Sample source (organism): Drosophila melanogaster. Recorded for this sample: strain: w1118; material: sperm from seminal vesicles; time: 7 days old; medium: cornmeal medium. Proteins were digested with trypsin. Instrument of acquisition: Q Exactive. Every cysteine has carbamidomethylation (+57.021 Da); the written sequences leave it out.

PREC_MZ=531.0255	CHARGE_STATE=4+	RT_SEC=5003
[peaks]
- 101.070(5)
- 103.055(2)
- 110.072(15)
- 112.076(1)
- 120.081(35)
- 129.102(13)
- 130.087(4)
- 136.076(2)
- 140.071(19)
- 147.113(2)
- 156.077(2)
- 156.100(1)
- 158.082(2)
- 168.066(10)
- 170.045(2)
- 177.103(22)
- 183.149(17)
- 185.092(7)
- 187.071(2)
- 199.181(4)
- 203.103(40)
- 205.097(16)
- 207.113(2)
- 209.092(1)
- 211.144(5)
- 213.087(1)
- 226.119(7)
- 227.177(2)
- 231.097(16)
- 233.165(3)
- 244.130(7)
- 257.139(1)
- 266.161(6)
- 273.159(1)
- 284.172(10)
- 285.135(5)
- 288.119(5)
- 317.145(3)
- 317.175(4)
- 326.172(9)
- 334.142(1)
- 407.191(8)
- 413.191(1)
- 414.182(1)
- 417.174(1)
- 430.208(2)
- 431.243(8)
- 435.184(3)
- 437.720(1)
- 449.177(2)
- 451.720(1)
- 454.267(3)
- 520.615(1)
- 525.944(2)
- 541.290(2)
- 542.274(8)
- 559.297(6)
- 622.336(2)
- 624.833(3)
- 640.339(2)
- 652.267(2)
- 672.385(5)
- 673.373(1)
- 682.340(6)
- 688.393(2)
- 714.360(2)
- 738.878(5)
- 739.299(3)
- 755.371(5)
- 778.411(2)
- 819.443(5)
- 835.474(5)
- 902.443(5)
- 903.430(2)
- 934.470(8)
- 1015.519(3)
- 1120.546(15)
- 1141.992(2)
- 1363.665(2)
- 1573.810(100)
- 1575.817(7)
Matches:
1. TEGFLPIDKWDFIQFHK | 0.99
Modified residues: none | Molecular formula: C103H145N23O26 | Monoisotopic mass: 2120.0731 Da | Mass error: -0.1 ppm | Matched intensity: 79% | Cleavages seen: 15 of 16 | Source protein: Male fertility factor kl3 (kl-3, A8Y5B7) | Protein positions: 915-931 | Protein's organism: Drosophila melanogaster | Measured neutral mass: 2120.073 Da | Order taken from the database: T1-E2
Labelled peaks:
* 147.113 = y1
* 284.172 = y2
* 431.243 = y3
* 559.297 = y4
* 672.385 = y5
* 819.443 = y6
* 934.470 = y7
* 1120.546 = y8
* 624.833 = y9^2
* 1363.665 = y10
* 682.340 = y10^2
* 738.878 = y11^2
* 1573.810 = y12
* 231.097 = b2
* 288.119 = b3
* 435.184 = b4
* 129.102 = y1-H2O
* 130.087 = y1-NH3
* 266.161 = y2-H2O
* 541.290 = y4-H2O
* 542.274 = y4-NH3
* 778.411 = y12-H2O^2
* 213.087 = b2-H2O
* 417.174 = b4-H2O
* 203.103 = a2
* 407.191 = a4
* 177.103 = int. GF-CO
* 183.149 = int. LP-CO
* 187.071 = int. EG
* 205.097 = int. GF
* 211.144 = int. LP
* 244.130 = int. DK
* 257.139 = int. FH-CO
* 285.135 = int. FH
* 326.172 = int. PID
* 413.191 = int. QFH
* 430.208 = int. DKW
* 454.267 = int. PIDK
* 640.339 = int. PIDKW
* 755.371 = int. PIDKWD
* 101.070 = immonium Q
* 110.072 = immonium H
* 120.081 = immonium F